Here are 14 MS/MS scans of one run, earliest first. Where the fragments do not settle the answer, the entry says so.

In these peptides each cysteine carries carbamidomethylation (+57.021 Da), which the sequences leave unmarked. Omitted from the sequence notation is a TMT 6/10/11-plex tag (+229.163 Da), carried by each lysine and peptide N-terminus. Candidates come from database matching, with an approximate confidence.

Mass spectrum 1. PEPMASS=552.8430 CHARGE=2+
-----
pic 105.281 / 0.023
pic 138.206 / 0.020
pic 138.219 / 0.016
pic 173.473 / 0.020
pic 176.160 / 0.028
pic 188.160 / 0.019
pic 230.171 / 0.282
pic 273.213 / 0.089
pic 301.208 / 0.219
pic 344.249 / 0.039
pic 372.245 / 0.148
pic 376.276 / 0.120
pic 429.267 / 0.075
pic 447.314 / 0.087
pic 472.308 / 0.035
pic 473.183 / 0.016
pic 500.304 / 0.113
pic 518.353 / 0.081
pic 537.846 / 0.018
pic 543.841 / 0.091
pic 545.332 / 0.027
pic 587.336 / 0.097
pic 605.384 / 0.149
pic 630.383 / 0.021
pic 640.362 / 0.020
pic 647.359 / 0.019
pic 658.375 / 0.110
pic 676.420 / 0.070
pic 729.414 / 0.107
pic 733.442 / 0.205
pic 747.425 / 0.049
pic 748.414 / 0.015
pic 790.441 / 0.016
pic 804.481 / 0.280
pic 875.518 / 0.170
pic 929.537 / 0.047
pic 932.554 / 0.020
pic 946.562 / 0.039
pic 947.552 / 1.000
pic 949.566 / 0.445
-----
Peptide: AAGASAAK
Confidence: 98%
Peak identities: 376.276 (y1), 447.314 (y2), 518.353 (y3), 605.384 (y4), 676.420 (y5), 733.442 (y6), 804.481 (y7), 301.208 (b1), 372.245 (b2), 429.267 (b3), 500.304 (b4), 587.336 (b5), 658.375 (b6), 729.414 (b7), 640.362 (b6-H2O), 273.213 (a1), 344.249 (a2), 472.308 (a4), 630.383 (a6), 543.841 (p-H2O^2), 230.171 (intact tag)

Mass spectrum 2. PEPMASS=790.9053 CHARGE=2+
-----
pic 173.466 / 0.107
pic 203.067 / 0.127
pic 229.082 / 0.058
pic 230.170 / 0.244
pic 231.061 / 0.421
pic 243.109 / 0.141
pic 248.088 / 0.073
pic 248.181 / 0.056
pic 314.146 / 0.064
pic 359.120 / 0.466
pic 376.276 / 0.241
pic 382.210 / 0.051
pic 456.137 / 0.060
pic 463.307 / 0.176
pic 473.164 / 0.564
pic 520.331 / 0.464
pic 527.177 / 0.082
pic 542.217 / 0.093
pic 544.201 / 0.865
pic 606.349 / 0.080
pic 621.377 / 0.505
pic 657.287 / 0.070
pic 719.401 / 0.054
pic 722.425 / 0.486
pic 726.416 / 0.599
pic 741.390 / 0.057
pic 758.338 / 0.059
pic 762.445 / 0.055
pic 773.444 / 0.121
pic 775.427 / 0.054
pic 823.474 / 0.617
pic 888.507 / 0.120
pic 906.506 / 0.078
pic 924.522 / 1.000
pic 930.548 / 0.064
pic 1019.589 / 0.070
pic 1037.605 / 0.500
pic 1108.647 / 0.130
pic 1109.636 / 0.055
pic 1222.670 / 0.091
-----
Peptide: no peptide assigned

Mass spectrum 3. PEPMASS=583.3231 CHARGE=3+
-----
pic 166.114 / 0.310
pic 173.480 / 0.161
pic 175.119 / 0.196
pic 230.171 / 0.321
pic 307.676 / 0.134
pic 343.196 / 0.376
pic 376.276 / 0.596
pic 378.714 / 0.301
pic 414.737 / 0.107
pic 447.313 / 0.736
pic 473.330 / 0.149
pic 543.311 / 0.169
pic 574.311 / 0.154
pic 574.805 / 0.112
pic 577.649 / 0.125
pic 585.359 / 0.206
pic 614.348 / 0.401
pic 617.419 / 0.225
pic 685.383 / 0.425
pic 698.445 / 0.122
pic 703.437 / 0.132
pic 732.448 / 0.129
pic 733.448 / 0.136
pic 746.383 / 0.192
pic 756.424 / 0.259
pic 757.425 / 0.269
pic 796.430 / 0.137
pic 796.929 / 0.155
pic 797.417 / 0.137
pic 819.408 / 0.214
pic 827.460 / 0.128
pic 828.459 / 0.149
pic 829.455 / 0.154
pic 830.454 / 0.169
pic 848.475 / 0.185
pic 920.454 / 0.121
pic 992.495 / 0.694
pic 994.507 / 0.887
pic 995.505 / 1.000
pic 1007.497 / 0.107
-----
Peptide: AANVLLSSSETDRR
Confidence: 60%
Peak identities: 175.119 (y1), 166.114 (y2^2), 585.359 (b4), 698.445 (b5), 577.649 (p-NH3^3), 230.171 (intact tag)

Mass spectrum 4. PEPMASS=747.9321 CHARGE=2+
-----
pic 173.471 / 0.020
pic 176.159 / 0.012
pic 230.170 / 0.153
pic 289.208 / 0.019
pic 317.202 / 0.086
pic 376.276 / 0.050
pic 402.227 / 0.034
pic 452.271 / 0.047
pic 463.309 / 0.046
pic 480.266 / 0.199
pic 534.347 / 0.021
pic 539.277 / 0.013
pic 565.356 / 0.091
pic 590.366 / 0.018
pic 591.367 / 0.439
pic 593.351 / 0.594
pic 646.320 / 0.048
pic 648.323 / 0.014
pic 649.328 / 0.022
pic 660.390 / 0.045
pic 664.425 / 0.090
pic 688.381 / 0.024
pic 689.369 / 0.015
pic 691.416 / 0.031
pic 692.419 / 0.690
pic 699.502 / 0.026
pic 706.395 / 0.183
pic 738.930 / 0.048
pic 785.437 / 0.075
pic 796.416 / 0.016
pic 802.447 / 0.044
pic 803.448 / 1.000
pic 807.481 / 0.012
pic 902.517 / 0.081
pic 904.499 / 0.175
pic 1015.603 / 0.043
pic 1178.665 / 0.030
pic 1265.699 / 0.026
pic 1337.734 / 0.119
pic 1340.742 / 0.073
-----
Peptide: not identified

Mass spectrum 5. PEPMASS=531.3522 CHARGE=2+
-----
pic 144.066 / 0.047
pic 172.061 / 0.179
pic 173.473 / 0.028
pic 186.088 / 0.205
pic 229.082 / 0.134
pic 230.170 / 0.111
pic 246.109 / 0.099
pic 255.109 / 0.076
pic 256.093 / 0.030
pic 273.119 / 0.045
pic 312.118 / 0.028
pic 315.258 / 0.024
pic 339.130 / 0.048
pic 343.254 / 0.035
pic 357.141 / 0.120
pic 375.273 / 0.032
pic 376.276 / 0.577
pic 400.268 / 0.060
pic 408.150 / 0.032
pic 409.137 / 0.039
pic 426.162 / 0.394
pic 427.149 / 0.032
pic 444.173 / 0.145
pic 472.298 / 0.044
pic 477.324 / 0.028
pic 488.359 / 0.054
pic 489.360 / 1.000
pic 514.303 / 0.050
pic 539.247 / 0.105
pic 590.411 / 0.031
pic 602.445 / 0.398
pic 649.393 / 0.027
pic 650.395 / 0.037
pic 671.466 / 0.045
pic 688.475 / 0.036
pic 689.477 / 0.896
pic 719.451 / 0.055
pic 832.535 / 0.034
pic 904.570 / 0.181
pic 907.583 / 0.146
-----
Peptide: none found

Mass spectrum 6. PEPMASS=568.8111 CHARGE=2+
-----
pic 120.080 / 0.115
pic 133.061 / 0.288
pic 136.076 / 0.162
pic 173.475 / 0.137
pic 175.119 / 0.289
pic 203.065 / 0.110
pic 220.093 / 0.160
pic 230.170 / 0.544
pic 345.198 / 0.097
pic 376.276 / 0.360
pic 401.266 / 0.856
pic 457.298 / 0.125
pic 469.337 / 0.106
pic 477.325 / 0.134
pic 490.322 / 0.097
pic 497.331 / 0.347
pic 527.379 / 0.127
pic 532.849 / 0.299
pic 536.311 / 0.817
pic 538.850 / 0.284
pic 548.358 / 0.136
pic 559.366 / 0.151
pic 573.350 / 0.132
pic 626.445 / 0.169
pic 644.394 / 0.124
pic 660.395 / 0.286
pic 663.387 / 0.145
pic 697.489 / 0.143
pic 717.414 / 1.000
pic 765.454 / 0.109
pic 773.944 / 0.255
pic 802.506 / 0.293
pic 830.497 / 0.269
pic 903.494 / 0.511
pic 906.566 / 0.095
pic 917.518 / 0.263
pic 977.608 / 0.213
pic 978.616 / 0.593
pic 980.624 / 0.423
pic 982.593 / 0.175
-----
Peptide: GPIYGISSN
Confidence: 90%
Peak identities: 133.061 (y1), 220.093 (y2), 497.331 (b3), 660.395 (b4), 717.414 (b5), 830.497 (b6), 203.065 (y2-NH3), 469.337 (a3), 802.506 (a6), 136.076 (Y immonium), 230.170 (intact tag)

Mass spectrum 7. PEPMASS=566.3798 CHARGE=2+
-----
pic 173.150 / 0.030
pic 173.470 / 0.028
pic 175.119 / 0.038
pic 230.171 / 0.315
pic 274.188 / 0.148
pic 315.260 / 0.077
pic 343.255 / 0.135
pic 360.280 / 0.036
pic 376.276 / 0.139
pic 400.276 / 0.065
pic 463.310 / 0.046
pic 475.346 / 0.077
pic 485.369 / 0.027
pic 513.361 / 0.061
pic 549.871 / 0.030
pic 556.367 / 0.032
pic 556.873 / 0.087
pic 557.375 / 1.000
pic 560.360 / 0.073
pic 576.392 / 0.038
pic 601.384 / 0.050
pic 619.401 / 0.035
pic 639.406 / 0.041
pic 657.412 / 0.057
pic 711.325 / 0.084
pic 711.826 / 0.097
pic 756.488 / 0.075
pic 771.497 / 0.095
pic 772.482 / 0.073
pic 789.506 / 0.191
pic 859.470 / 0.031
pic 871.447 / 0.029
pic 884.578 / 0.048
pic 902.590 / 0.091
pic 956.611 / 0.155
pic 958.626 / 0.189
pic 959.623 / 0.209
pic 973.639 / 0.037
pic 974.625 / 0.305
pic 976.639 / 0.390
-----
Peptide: LGLSGVK
Confidence: 60%
Peak identities: 376.276 (y1), 475.346 (y2), 619.401 (y4), 789.506 (y6), 343.255 (b1), 400.276 (b2), 513.361 (b3), 657.412 (b5), 756.488 (b6), 601.384 (y4-H2O), 771.497 (y6-H2O), 772.482 (y6-NH3), 639.406 (b5-H2O), 315.260 (a1), 485.369 (a3), 557.375 (p-H2O^2), 230.171 (intact tag)

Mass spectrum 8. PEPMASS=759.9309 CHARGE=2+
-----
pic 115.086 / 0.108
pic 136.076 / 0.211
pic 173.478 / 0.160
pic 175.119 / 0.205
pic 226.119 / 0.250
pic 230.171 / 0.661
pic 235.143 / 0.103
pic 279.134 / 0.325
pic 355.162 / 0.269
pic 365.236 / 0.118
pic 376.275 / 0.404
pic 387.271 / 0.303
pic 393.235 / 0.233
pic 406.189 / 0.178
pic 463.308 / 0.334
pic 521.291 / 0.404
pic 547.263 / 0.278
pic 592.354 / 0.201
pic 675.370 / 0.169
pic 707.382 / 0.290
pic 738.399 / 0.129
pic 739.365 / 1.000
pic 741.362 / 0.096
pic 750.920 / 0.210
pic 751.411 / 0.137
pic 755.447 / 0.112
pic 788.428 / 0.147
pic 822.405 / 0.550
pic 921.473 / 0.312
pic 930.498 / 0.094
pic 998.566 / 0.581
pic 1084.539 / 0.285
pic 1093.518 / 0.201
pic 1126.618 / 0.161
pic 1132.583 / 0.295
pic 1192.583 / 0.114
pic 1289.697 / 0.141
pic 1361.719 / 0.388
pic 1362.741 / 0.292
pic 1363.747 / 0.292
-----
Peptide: YQPLGATGDVLR
Confidence: 65%
Peak identities: 175.119 (y1), 387.271 (y3), 788.428 (y8), 998.566 (y10), 1126.618 (y11), 393.235 (b1), 521.291 (b2), 1132.583 (b9), 365.236 (a1), 750.920 (p-H2O^2), 751.411 (p-NH3^2), 136.076 (Y immonium), 230.171 (intact tag)

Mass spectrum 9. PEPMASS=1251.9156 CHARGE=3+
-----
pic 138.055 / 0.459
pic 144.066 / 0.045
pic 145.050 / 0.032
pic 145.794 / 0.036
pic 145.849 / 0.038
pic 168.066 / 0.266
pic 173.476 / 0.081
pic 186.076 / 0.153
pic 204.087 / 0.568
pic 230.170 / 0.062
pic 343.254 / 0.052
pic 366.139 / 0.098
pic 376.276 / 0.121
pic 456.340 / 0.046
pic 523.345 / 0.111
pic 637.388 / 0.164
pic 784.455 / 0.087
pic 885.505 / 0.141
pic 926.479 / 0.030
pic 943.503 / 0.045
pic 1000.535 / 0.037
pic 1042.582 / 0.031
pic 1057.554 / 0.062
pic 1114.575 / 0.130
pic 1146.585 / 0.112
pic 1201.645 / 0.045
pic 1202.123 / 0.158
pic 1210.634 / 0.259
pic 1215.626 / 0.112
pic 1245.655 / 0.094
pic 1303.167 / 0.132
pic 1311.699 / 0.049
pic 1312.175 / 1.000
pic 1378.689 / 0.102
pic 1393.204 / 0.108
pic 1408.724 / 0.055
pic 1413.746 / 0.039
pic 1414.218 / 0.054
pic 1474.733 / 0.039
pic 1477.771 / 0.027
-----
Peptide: no confident match

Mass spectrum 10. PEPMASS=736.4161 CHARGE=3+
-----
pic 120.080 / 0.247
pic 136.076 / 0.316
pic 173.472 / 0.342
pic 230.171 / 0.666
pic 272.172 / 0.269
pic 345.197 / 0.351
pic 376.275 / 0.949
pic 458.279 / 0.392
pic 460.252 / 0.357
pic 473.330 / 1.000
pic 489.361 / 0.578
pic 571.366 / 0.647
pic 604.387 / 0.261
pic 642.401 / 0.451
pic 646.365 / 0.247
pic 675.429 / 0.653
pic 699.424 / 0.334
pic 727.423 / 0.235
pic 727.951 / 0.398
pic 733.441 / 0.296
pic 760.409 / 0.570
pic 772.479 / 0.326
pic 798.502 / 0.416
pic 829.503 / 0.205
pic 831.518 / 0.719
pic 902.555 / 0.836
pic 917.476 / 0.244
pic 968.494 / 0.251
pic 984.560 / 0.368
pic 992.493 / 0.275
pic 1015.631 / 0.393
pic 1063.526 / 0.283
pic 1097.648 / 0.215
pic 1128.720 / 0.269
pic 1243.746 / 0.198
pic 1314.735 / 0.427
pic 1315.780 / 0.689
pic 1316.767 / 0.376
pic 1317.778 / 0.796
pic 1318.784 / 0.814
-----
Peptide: NLIATSVGAGTM[+15.9949]LEDIK
Confidence: 65%
Next best: HVAPGGSLDELAGLGDIK [15%]
More than one peptide fits the precursor and some of the fragments.
Peak identities (top candidate): 376.275 (y1), 489.361 (y2), 604.387 (y3), 733.441 (y4), 829.503 (b6), 230.171 (intact tag)
Apparently also in the isolation window: DLLAGVGELK, charge 2, m/z 736.96; its peaks: 458.279 (b2), 571.366 (b3), 642.401 (b4), 675.429 (y4), 699.424 (b5), 831.518 (y6), 902.555 (y7), 984.560 (b8), 1015.631 (y8), 1097.648 (b9), 1128.720 (y9)

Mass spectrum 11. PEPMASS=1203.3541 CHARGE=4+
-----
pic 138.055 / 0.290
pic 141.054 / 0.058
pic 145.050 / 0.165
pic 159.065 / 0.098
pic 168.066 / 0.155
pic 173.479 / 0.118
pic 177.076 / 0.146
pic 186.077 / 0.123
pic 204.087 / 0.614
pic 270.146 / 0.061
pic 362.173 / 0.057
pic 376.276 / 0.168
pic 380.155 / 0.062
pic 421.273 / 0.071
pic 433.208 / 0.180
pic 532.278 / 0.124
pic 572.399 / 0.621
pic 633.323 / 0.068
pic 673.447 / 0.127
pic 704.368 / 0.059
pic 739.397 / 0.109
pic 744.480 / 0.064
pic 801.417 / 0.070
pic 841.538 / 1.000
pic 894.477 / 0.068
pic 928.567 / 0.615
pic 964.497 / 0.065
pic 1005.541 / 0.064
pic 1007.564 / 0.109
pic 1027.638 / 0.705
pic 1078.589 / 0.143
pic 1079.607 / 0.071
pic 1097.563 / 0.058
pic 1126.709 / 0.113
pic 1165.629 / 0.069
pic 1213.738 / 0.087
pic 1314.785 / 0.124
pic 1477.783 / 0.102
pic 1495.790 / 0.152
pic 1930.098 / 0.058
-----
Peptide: no confident match

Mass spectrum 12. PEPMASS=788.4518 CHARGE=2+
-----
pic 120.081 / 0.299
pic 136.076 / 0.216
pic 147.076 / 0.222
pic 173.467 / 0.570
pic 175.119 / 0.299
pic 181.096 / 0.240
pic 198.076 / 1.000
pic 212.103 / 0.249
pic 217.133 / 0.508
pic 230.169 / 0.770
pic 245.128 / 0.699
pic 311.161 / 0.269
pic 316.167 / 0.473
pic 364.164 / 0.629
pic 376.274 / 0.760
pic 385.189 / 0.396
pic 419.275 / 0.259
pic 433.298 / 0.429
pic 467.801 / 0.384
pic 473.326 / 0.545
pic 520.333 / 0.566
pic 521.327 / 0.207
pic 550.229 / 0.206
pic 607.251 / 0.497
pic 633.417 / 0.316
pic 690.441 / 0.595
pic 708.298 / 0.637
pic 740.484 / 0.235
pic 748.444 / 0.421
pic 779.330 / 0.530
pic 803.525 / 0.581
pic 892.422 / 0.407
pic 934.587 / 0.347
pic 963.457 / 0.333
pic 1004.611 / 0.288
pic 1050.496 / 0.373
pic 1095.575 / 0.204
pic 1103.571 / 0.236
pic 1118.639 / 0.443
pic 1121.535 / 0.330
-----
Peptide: unidentified

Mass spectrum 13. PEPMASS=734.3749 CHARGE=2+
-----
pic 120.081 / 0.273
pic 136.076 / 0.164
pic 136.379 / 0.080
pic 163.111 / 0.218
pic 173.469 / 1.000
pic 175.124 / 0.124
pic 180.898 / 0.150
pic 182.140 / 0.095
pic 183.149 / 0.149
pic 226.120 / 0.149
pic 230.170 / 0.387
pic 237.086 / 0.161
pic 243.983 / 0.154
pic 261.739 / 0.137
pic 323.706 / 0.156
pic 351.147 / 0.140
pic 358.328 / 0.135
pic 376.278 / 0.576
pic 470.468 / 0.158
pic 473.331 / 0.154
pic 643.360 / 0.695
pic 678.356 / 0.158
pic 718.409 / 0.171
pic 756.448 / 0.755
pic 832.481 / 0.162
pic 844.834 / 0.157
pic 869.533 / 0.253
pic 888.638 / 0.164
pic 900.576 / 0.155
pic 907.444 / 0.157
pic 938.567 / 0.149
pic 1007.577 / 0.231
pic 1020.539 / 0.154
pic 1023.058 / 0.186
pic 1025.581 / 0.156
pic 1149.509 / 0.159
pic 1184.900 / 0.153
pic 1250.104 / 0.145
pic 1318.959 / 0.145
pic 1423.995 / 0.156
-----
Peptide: no confident match

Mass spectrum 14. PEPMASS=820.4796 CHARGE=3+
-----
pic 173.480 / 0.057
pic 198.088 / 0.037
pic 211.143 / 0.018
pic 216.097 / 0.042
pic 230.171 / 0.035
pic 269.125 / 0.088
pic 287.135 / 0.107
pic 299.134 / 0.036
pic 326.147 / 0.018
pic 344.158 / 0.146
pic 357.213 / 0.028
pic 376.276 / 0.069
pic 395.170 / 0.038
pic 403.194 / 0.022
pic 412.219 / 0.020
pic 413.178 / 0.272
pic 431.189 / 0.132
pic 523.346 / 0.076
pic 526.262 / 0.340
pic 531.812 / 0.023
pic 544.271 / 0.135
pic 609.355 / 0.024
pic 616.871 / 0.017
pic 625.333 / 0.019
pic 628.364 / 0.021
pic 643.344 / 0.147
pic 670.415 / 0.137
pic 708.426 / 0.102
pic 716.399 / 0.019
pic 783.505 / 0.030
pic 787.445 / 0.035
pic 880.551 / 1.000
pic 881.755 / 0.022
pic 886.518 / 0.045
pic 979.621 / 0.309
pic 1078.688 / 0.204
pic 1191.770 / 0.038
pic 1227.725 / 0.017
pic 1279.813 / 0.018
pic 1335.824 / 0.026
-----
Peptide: GPPQVPSVAAVDLLVATAQLQR
Confidence: 90%
Peak identities: 716.399 (y6), 787.445 (y7), 886.518 (y8), 1227.725 (y11), 609.355 (b4), 708.426 (b5), 230.171 (intact tag)

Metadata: The sample was taken from Chlamydomonas reinhardtii. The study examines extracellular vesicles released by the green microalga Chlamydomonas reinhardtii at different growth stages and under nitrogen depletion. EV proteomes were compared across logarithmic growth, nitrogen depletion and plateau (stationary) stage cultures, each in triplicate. Sample conditions: material: extracellular vesicles from culture medium. The digesting enzyme was trypsin. Run on Orbitrap Fusion, fragmented with HCD.